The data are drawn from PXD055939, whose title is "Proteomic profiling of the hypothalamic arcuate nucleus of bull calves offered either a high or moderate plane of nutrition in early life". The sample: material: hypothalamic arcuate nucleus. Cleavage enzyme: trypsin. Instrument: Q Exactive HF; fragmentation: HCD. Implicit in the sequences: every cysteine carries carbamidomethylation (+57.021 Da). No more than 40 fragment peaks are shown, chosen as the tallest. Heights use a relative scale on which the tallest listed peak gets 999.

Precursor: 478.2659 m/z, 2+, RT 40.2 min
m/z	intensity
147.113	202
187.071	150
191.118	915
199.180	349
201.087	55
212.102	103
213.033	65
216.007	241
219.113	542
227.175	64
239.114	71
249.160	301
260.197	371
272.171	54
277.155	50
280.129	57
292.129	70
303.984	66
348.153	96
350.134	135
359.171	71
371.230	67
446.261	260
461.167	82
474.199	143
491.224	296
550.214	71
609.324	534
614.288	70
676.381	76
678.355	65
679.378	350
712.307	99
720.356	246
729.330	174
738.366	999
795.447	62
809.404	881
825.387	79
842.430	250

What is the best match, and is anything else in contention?
* LYYQQLK (98%)

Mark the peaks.
147.113 y1
249.160 a2
260.197 y2
277.155 b2
371.230 y3-NH3
679.378 y5
Probable co-eluting peptide: FAEYGEIK (2+), giving b2 219.113, b3 348.153, y4 446.261, y5 609.324, y6 738.366, y7 809.404